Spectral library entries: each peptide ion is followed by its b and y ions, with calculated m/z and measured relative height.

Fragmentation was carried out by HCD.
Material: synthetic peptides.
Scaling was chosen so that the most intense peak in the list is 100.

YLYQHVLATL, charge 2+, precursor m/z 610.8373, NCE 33
132.102 ... 49 <y1>
233.150 ... 100 <y2>
277.155 ... 52 <b2>
304.187 ... 3 <y3>
353.171 ... 7 <b5^2>
402.706 ... 13 <b6^2>
440.218 ... 6 <b3>
459.248 ... 4 <b7^2>
494.766 ... 2 <b8^2>
545.290 ... 2 <b9^2>
568.277 ... 4 <b4>
653.398 ... 14 <y6>
705.336 ... 59 <b5>
781.457 ... 4 <y7>
804.404 ... 87 <b6>
917.488 ... 46 <b7>
944.520 ... 22 <y8>
988.525 ... 46 <b8>
1057.604 ... 5 <y9>
1089.573 ... 8 <b9>

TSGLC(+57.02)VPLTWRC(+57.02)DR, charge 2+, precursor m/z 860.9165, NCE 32
175.119 ... 100 <y1>
189.087 ... 4 <b2>
246.108 ... 20 <b3>
359.193 ... 19 <b4>
450.177 ... 8 <y3>
519.223 ... 8 <b5>
552.274 ... 25 <y8^2>
601.809 ... 8 <y9^2>
618.292 ... 6 <b6>
681.824 ... 9 <y10^2>
766.877 ... 16 <y12^2>
810.393 ... 19 <y13^2>
1103.542 ... 20 <y8>
1546.714 ... 26 <b13>

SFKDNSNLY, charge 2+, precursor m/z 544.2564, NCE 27
182.081 ... 100 <y1>
235.108 ... 15 <b2>
295.165 ... 31 <y2>
397.177 ... 20 <b7^2>
453.719 ... 16 <b8^2>
478.230 ... 3 <b4>
496.240 ... 5 <y4>
592.273 ... 7 <b5>
679.305 ... 10 <b6>
793.348 ... 74 <b7>
853.405 ... 31 <y7>
906.432 ... 42 <b8>
1000.473 ... 3 <y8>

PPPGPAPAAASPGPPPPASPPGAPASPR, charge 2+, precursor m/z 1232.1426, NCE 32
175.119 ... 7 <y1>
195.113 ... 43 <b2>
272.172 ... 21 <y2>
349.187 ... 36 <b4>
359.204 ... 14 <y3>
446.240 ... 14 <b5>
517.277 ... 64 <b6>
527.294 ... 43 <y5>
685.367 ... 21 <b8>
698.373 ... 7 <y15^2>
752.405 ... 14 <y8>
756.404 ... 21 <b9>
827.441 ... 29 <b10>
849.458 ... 100 <y9>
914.473 ... 50 <b11>
936.490 ... 29 <y10>
974.008 ... 14 <y22^2>
1068.547 ... 21 <b13>
1104.580 ... 14 <y12>
1165.600 ... 7 <b14>
1183.616 ... 64 <y27^2>
1201.632 ... 21 <y13>
1298.685 ... 14 <y14>
1395.738 ... 29 <y15>
1452.759 ... 7 <y16>
1527.795 ... 14 <b18>
1549.812 ... 79 <y17>
1636.844 ... 29 <y18>
1707.881 ... 14 <y19>

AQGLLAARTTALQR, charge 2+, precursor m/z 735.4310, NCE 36
175.119 ... 94 <y1>
200.103 ... 49 <b2>
257.124 ... 100 <b3>
303.178 ... 6 <y2>
370.208 ... 30 <b4>
416.262 ... 3 <y3>
458.770 ... 3 <y8^2>
483.293 ... 8 <b5>
487.299 ... 8 <y4>
494.288 ... 9 <y9^2>
550.830 ... 3 <y10^2>
554.330 ... 3 <b6>
588.346 ... 10 <y5>
607.372 ... 3 <y11^2>
635.883 ... 17 <y12^2>
689.394 ... 32 <y6>
781.468 ... 12 <b8>
882.516 ... 7 <b9>
983.563 ... 8 <b10>
1054.600 ... 21 <b11>
1167.684 ... 23 <b12>
1295.743 ... 36 <b13>

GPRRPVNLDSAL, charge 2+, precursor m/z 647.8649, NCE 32
132.102 ... 3 <y1>
203.139 ... 3 <y2>
311.183 ... 2 <b3>
389.228 ... 3 <b7^2>
445.770 ... 2 <b8^2>
467.284 ... 7 <b4>
503.283 ... 100 <b9^2>
546.799 ... 8 <b10^2>
570.828 ... 1 <y10^2>
582.318 ... 8 <b11^2>
619.354 ... 2 <y11^2>
828.446 ... 2 <y8>
984.547 ... 2 <y9>

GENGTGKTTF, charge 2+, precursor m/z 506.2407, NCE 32
166.086 ... 100 <y1>
187.071 ... 67 <b2>
267.134 ... 31 <y2>
301.114 ... 10 <b3>
368.182 ... 6 <y3>
496.277 ... 12 <y4>
553.298 ... 60 <y5>
654.346 ... 29 <y6>
711.367 ... 32 <y7>
745.348 ... 7 <b8>
825.410 ... 42 <y8>
846.395 ... 7 <b9>

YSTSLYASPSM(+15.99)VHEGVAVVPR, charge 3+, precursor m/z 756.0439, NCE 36
175.119 ... 27 <y1>
251.103 ... 27 <b2>
272.172 ... 52 <y2>
371.240 ... 27 <y3>
470.309 ... 9 <y4>
482.272 ... 26 <y9^2>
541.346 ... 34 <y5>
605.324 ... 11 <y11^2>
640.414 ... 9 <y6>
648.840 ... 7 <y12^2>
697.436 ... 58 <y7>
740.882 ... 21 <y14^2>
776.401 ... 7 <y15^2>
826.478 ... 74 <y8>
857.933 ... 7 <y16^2>
963.537 ... 100 <y9>
1062.605 ... 28 <y10>
1209.641 ... 6 <y11>
1393.726 ... 8 <y13>

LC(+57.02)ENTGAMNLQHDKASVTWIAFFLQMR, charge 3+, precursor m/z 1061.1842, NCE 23
175.119 ... 32 <y1>
274.122 ... 56 <b2>
306.159 ... 17 <y2>
403.165 ... 28 <b3>
434.218 ... 18 <y3>
517.208 ... 12 <b4>
547.302 ... 17 <y4>
694.370 ... 28 <y5>
841.439 ... 77 <y6>
849.463 ... 13 <y14^2>
906.977 ... 12 <y15^2>
912.476 ... 100 <y7>
935.433 ... 33 <b17^2>
985.957 ... 20 <b18^2>
1025.560 ... 70 <y8>
1039.536 ... 60 <y17^2>
1078.996 ... 34 <b19^2>
1135.538 ... 39 <b20^2>
1211.639 ... 33 <y9>
1218.619 ... 18 <y20^2>
1282.649 ... 45 <y22^2>
1312.687 ... 57 <y10>
1369.599 ... 13 <b12>
1411.755 ... 15 <y11>
1498.787 ... 20 <y12>

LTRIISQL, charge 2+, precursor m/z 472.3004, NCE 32
132.102 ... 52 <y1>
215.139 ... 7 <b2>
242.666 ... 4 <b4^2>
260.160 ... 6 <y2>
299.208 ... 5 <b5^2>
342.724 ... 6 <b6^2>
347.193 ... 5 <y3>
371.240 ... 30 <b3>
406.753 ... 3 <b7^2>
484.324 ... 44 <b4>
597.408 ... 100 <b5>
684.440 ... 54 <b6>
729.462 ... 9 <y6>
812.499 ... 61 <b7>
830.509 ... 12 <y7>

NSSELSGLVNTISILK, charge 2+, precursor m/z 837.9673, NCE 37
147.113 ... 22 <y1>
202.082 ... 100 <b2>
260.197 ... 31 <y2>
289.114 ... 12 <b3>
373.281 ... 12 <y3>
418.157 ... 22 <b4>
460.313 ... 73 <y4>
531.241 ... 5 <b5>
573.397 ... 17 <y5>
674.445 ... 18 <y6>
788.488 ... 37 <y7>
887.556 ... 37 <y8>
1000.640 ... 10 <y9>
1057.662 ... 34 <y10>
1144.694 ... 53 <y11>
1257.778 ... 18 <y12>
1386.820 ... 5 <y13>
1473.852 ... 4 <y14>

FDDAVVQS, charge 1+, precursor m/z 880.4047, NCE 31
234.108 ... 15 <y2>
263.103 ... 13 <b2>
333.177 ... 15 <y3>
378.130 ... 77 <b3>
449.167 ... 100 <b4>
548.235 ... 61 <b5>
647.304 ... 10 <b6>

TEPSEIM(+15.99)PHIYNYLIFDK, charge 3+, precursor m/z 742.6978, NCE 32
147.113 ... 35 <y1>
231.098 ... 81 <b2>
262.140 ... 49 <y2>
409.208 ... 93 <y3>
522.292 ... 36 <y4>
635.376 ... 11 <y5>
663.348 ... 24 <y10^2>
711.874 ... 52 <y11^2>
785.392 ... 20 <y12^2>
798.440 ... 8 <y6>
841.934 ... 23 <y13^2>
906.455 ... 23 <y14^2>
912.483 ... 13 <y7>
949.971 ... 99 <y15^2>
998.498 ... 100 <y16^2>
1075.546 ... 56 <y8>
1188.630 ... 29 <y9>
1325.689 ... 12 <y10>
1422.742 ... 83 <y11>
1569.777 ... 4 <y12>